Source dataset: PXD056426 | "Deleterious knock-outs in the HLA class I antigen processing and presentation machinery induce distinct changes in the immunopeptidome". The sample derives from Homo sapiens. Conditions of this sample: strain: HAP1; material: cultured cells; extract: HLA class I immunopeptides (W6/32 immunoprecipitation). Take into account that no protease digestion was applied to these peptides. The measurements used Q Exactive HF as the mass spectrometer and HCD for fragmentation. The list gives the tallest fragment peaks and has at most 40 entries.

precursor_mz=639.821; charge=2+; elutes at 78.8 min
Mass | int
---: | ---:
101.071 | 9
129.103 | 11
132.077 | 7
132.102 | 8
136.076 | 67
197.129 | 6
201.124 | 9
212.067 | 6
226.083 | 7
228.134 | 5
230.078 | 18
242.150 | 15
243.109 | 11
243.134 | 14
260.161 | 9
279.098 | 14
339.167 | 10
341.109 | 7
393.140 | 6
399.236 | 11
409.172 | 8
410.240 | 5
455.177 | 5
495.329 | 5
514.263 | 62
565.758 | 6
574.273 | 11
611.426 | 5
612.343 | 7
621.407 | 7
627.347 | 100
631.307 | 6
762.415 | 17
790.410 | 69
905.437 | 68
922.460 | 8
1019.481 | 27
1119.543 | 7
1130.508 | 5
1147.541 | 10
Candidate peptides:
1. RELDLYDNQI - almost certain, 99%
PTMs: none; Elemental formula: C55H87N15O20; Monoisotopic mass: 1277.6252 Da; Share of listed intensity explained: 83%; Backbone bonds with an ion: 7 of 9; Taxon: Homo sapiens
Identified fragments: y1 (132.102) | y2 (260.161) | b3 (399.236) | b4 (514.263) | b5 (627.347) | b6 (790.410) | b7 (905.437) | b8 (1019.481) | b9 (1147.541) | b9++ (574.273) | y2-H2O (242.150) | y2-NH3 (243.134) | b9-NH3 (1130.508) | b9-NH3++ (565.758) | a6 (762.415) | a9 (1119.543) | prec-NH3++ (631.307) | int DN (230.078) | int NQ (243.109) | int YD (279.098) | int YDN (393.140) | Q immonium (101.071) | Y immonium (136.076)